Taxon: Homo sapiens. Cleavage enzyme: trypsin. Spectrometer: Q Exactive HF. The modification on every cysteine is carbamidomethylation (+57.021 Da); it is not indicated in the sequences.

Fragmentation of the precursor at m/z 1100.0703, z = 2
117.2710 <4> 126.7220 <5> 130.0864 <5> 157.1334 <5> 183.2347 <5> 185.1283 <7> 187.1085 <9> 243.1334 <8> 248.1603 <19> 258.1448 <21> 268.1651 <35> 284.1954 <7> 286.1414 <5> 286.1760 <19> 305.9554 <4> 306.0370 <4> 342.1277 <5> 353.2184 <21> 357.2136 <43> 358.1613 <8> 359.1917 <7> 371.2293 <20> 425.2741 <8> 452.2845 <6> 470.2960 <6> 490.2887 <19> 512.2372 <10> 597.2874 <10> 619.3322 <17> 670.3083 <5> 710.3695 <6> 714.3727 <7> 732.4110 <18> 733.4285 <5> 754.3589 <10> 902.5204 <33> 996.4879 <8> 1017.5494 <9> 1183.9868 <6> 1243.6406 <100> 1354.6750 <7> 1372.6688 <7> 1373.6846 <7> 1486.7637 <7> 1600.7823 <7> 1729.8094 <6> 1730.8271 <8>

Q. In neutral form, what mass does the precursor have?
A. Taking the proton mass 1.00728 off the m/z and then multiplying by 2 gives 2198.126 Da.

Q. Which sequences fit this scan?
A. VSVAIEDLEPEN(+0.98)GILELETK (99%)

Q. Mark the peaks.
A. 248.1603 (y2); 490.2887 (y4); 619.3322 (y5); 732.4110 (y6); 902.5204 (y8); 1017.5494 (y9); 1243.6406 (y11); 1372.6688 (y12); 1600.7823 (y14); 1729.8094 (y15); 187.1085 (b2); 286.1760 (b3); 357.2136 (b4); 470.2960 (b5); 714.3727 (b7); 130.0864 (y1-NH3); 359.1917 (y3-H2O); 1354.6750 (y12-H2O); 268.1651 (b3-H2O); 452.2845 (b5-H2O); 157.1334 (AI-CO internal); 185.1283 (AI internal); 243.1334 (IE internal); 258.1448 (SVA internal); 284.1954 (VAI internal); 286.1414 (N(+0.98)GI internal); 342.1277 (PEN(+0.98) internal); 358.1613 (IED internal); 371.2293 (SVAI internal); 512.2372 (PEN(+0.98)GI internal); 1730.8271 (y15 isotope)

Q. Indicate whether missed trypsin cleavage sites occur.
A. It has none.

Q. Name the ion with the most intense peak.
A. The ion at m/z 1243.6406 is y11, corresponding to the last 11 residues (PENGILELETK), charge 1+.